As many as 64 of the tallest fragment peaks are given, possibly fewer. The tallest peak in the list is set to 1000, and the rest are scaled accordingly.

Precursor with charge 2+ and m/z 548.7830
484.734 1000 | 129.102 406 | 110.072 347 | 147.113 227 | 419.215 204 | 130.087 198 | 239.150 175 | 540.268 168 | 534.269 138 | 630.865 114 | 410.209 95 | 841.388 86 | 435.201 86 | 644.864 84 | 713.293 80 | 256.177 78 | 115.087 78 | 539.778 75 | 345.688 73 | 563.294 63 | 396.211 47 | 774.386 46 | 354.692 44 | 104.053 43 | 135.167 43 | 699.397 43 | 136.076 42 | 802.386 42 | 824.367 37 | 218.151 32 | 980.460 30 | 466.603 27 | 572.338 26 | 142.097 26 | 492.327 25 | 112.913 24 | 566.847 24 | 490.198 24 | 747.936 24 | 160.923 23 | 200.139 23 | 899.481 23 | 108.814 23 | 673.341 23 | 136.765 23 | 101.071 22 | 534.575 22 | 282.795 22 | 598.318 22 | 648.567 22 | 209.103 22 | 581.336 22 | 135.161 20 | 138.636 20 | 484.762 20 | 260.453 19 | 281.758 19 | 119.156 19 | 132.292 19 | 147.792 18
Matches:
- VRYDREMK (0.98)
Molecular formula: C46H77N15O14S
Calculated mass: 1095.5495 Da
Backbone bonds with an ion: 5 of 7
From protein: High mobility group protein B3 (Hmgb3, O54879)
Location: 69-76
Protein's organism: Mus musculus
Observed mass: 1095.551 Da
Order not shown by the fragments: V1-R2, Y3-D4
Explained peaks: 129.10 -> y1-H2O; 147.11 -> y1; 130.09 -> y1-NH3; 239.15 -> b2-NH3; 540.27 -> precursor-NH3²⁺; 534.27 -> b4; 410.21 -> b6²⁺; 841.39 -> y6; 435.20 -> internal RYD; 256.18 -> b2; 539.78 -> precursor-H2O²⁺; 345.69 -> b5²⁺; 563.29 -> y4; 104.05 -> M immonium; 136.08 -> Y immonium; 802.39 -> b6-NH3; 824.37 -> y6-NH3; 980.46 -> y7-NH3; 673.34 -> b5-NH3

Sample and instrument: The sample material stems from Mus musculus. Sample conditions: fraction: SAX fraction pH 11. The proteins had been digested by trypsin. For these spectra the fragmentation method was HCD.